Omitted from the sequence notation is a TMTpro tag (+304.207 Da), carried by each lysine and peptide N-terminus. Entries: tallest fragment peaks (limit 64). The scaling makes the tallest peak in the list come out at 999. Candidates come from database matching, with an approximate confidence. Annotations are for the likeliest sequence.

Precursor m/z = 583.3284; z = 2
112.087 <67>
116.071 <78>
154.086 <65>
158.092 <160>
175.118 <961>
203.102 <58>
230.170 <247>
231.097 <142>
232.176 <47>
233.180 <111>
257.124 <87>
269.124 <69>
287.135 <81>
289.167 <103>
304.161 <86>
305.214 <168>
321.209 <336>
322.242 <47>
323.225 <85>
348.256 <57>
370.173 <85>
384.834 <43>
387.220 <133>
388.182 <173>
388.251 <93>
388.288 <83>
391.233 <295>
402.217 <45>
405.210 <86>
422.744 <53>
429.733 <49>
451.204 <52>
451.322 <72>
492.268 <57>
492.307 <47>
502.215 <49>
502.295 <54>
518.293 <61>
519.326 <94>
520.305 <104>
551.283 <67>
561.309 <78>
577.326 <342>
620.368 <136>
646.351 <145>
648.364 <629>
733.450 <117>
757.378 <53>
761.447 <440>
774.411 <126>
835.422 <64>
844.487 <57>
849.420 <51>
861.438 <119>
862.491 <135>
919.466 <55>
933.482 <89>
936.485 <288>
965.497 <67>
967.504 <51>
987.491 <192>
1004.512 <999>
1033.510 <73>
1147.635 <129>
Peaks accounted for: y1 +R 175.118; y2 +E 304.161; y3 +T 405.210; y4 +I 518.293; y6 +GA 646.351; y7 +Q 774.411; b2 +SQ 520.305; b3 +G 577.326; b4 +A 648.364; b5 +I 761.447; b6 +T 862.491; y1-NH3 158.092; y2-NH3 287.135; y3-NH3 388.182; y7-NH3 757.378; b2-H2O 502.295; b6-H2O 844.487; a2 492.307; a4 620.368; a5 733.450; int(TE-CO) 203.102; int(TE) 231.097; int(QGA) 257.124; immonium R-NH3 112.087; tag ion 305.214
Peptide matches:
1. SQGAITER (high)
Molecular formula: C42[13C]7H85N13[15N]2O17
Precursor mass error: -0.1 ppm
Bonds covered: 7 of 7
Precursor neutral mass: 1164.642 Da
Order not fixed by the main ion series: none

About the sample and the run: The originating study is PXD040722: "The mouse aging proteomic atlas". Biological source: Mus musculus. Experimental condition: strain: C57BL/6J; genotype: wild type; mixed in run: ages 6, 15, 24 and 30 months. The peptides come from proteins digested with trypsin. Data acquired on Orbitrap Fusion Lumos.